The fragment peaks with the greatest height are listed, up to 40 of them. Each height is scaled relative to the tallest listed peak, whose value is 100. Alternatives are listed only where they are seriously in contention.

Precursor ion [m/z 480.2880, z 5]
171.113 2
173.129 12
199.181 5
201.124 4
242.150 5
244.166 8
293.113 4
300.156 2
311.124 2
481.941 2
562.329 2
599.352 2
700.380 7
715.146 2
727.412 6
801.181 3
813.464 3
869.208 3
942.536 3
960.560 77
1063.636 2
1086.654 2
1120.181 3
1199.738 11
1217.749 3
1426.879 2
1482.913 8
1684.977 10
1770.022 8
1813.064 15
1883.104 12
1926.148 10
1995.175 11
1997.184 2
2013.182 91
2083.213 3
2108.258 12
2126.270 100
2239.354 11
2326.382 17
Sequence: ASIISLKSDKKRKLEAKQEPK (prob. 0.99)
Elemental formula: C105H189N31O32
Precursor mass error: -3.3 ppm
Backbone bonds with an ion: 9 of 20
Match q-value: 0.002
Neutral mass: 2396.404 Da
Residues the ladder does not order: S8-D9, K10-E19, P20-K21
Matched peaks:
2126.270  y18
2013.182  y17
2326.382  y20
1813.064  y15
2108.258  y18-H2O
173.129  int. SI-CO
2239.354  y19
1995.175  y17-H2O
1926.148  y16
1684.977  y14
1482.913  y12
244.166  y2
201.124  int. SI
1120.181  y19++
1063.636  y18++
562.329  y14+++

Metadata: organism=Homo sapiens. Digestion: none; peptides measured without protease treatment. Instrument = orbitrap.